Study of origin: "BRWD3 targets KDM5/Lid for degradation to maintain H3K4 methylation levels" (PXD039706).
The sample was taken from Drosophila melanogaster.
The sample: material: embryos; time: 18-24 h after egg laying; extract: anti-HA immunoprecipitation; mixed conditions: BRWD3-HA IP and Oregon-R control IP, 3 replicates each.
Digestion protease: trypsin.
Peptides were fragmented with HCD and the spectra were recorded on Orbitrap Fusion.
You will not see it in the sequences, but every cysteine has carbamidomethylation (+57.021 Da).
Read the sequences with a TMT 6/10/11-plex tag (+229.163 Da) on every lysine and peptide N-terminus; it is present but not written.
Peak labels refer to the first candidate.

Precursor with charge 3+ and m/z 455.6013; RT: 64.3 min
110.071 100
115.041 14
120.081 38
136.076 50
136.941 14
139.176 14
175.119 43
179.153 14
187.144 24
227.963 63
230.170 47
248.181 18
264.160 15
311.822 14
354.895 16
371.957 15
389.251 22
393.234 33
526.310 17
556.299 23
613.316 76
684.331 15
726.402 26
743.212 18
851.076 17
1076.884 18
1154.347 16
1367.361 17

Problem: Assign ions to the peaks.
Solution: 175.119 -> y1 | 389.251 -> y3 | 526.310 -> y4 | 393.234 -> b1 | 556.299 -> b2 | 613.316 -> b3 | 726.402 -> b4 | 110.071 -> imm(H) | 136.076 -> imm(Y) | 230.170 -> whole tag

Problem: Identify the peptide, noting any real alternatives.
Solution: YYGILHTIR
Match confidence: 99%

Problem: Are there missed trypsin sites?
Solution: Zero missed sites.

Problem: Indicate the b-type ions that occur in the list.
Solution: b1, b2, b3 and b4.